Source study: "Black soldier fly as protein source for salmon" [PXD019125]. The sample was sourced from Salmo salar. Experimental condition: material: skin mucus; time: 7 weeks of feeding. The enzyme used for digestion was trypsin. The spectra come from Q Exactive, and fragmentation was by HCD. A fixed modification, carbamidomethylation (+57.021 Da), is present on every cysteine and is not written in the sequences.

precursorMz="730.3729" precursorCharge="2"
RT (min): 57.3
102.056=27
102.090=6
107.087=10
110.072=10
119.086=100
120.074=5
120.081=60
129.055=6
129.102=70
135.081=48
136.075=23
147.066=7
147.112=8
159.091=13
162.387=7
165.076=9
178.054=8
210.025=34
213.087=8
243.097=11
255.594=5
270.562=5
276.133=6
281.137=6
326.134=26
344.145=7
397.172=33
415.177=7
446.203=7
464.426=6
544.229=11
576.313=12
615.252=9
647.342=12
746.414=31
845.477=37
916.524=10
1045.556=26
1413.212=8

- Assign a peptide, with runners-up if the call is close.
  [Acetyl]-AETAEAVVANLSSR (secure, 99%)

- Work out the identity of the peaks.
  102.06 = imm. E; 243.10 = b_2; 326.13 = b_3-H2O; 344.15 = b_3; 397.17 = b_4-H2O; 415.18 = b_4; 544.23 = b_5; 576.31 = y_5; 615.25 = b_6; 647.34 = y_6; 746.41 = y_7; 845.48 = y_8; 916.52 = y_9; 1045.56 = y_10